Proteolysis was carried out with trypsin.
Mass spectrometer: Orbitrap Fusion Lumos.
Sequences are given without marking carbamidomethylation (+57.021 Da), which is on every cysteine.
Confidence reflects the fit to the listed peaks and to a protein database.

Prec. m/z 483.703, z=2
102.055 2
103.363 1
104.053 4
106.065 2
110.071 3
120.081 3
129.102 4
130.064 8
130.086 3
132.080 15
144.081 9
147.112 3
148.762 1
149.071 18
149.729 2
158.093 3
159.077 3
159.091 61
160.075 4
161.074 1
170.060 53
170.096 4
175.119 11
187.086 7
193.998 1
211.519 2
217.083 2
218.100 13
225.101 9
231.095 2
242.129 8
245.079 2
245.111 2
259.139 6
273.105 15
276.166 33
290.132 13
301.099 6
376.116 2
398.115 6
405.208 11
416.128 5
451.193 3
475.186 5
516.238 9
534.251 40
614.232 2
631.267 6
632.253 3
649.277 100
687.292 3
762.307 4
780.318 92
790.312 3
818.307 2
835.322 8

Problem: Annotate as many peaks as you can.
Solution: {"175.119": "y1 +R", "276.166": "y2 +T", "405.208": "y3 +E", "534.251": "y4 +E", "649.277": "y5 +D", "780.318": "y6 +M", "158.093": "y1-NH3", "259.139": "y2-NH3", "516.238": "y4-H2O", "631.267": "y5-H2O", "632.253": "y5-NH3", "762.307": "y6-H2O", "290.132": "a2", "475.186": "precursor-NH3++", "217.083": "internal DE-CO", "231.095": "internal ET", "245.079": "internal DE", "376.116": "internal MDE", "102.055": "imm. E", "104.053": "imm. M", "159.091": "imm. W"}

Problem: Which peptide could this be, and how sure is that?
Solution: WMDEETR
Confidence: 0.99

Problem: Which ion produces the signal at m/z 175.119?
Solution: m/z 175.119 is due to y1, that is, the last residue (R), charge 1+.

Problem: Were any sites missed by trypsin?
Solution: No, none.

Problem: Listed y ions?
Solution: y1, y2, y3, y4, y5 and y6.